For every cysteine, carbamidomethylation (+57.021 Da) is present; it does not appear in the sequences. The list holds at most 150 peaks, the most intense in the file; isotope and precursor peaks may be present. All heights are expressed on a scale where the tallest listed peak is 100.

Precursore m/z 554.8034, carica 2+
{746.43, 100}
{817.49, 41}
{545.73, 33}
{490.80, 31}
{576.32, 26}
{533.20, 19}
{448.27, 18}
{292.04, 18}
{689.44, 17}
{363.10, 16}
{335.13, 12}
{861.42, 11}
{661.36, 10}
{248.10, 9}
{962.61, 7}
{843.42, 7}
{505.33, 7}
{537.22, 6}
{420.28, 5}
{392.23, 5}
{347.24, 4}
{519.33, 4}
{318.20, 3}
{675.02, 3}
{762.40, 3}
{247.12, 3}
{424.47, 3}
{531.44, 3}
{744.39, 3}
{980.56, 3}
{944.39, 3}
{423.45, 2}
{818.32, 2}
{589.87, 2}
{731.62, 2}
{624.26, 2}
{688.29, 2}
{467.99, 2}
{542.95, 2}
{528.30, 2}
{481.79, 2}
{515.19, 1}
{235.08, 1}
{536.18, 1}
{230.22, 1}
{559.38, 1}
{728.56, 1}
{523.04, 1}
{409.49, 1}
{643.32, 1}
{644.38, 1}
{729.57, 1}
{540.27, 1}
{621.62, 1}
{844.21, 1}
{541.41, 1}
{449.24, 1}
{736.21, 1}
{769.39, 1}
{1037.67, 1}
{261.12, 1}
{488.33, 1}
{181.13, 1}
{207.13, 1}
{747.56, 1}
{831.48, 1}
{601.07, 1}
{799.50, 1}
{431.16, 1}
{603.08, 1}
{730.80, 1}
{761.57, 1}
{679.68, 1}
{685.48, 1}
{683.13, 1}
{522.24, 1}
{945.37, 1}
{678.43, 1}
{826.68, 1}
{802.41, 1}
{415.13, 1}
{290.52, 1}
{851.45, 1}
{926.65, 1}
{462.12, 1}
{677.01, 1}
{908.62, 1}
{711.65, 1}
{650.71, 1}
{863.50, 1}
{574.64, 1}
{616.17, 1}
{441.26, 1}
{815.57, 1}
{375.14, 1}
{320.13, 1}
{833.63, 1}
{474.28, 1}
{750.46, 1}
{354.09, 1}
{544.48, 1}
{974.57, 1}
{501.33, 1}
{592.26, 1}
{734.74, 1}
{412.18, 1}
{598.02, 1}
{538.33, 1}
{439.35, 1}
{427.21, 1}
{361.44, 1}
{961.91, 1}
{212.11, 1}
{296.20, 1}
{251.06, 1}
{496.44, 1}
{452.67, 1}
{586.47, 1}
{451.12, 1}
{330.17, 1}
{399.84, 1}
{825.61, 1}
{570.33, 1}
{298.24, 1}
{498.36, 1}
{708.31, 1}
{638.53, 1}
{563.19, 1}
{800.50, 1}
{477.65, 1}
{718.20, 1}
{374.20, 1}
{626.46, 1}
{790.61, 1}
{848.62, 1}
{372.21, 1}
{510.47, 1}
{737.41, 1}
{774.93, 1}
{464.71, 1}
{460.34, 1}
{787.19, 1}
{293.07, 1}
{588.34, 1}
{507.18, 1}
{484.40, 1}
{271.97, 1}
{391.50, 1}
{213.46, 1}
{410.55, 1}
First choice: AGYAGLQTVTK
Chance of being right: 99%
Lower-ranked matches: none close
Chemical formula: C49H81N13O16; Mass error: -0.2 ppm; From protein: Type II NADH:quinone oxidoreductase (SAV0941, Q99VE0); Cleavage: one end was not made by the enzyme; Residues whose order the peaks leave open: T10-K11
Labelled peaks:
  248.10 y2
  292.04 b3
  335.13 a4
  347.24 y3
  363.10 b4
  392.23 a5
  420.28 b5
  448.27 y4
  449.24 y4 M+1
  490.80 y9²⁺
  505.33 a6
  519.33 y10²⁺
  533.20 b6
  545.73 parent-H2O²⁺
  576.32 y5
  661.36 b7
  689.44 y6
  744.39 b8-H2O
  746.43 y7
  747.56 y7 M+1
  762.40 b8
  817.49 y8
  818.32 y8 M+1
  843.42 b9-H2O
  861.42 b9
  944.39 b10-H2O
  945.37 b10-H2O M+1
  980.56 y9

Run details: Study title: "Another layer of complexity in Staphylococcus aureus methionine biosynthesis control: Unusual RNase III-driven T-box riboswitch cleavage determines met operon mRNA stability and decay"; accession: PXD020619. Derived from Staphylococcus aureus subsp. aureus str. Newman. Proteolytic enzyme: trypsin. Fragmented by CID. Fragment m/z values are accurate only to about 0.5.